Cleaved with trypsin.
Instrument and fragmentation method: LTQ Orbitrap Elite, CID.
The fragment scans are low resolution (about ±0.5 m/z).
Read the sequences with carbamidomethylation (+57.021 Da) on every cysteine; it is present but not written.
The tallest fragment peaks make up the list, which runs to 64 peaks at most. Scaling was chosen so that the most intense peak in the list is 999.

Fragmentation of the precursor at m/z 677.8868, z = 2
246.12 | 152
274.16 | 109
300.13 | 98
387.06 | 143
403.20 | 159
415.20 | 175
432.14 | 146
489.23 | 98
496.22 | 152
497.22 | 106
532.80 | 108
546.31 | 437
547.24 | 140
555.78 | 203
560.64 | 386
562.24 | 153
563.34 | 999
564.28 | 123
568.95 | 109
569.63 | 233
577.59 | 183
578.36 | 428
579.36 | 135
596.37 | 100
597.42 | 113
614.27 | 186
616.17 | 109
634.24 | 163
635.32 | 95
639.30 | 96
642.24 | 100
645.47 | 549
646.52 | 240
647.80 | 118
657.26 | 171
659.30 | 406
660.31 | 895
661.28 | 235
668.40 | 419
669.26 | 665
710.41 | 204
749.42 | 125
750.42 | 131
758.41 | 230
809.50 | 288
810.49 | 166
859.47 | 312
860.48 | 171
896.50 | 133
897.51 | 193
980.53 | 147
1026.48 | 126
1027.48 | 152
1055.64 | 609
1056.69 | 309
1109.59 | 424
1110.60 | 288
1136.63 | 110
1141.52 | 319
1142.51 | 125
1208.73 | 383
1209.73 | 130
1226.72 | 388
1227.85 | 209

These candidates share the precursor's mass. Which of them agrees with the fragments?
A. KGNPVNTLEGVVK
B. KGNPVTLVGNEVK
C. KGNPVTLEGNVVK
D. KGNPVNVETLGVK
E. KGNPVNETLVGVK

KGNPVTLVGNEVK, option B. Matched b and y ions per candidate: 10 for A, 18 for B, 15 for C, 11 for D and 11 for E.

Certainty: 0.99
Fragment annotation: 246.12 (y2) | 489.23 (y4) | 546.31 (y5) | 645.47 (y6) | 758.41 (y7) | 859.47 (y8) | 1055.64 (y10) | 1226.72 (y12) | 300.13 (b3) | 496.22 (b5) | 597.42 (b6) | 710.41 (b7) | 809.50 (b8) | 980.53 (b10) | 1109.59 (b11) | 1208.73 (b12) | 669.26 (precursor-H2O 2+) | 547.24 (y5 13C) | 646.52 (y6 13C) | 810.49 (b8 13C) | 860.48 (y8 13C) | 1056.69 (y10 13C) | 1110.60 (b11 13C) | 1209.73 (b12 13C) | 1227.85 (y12 13C)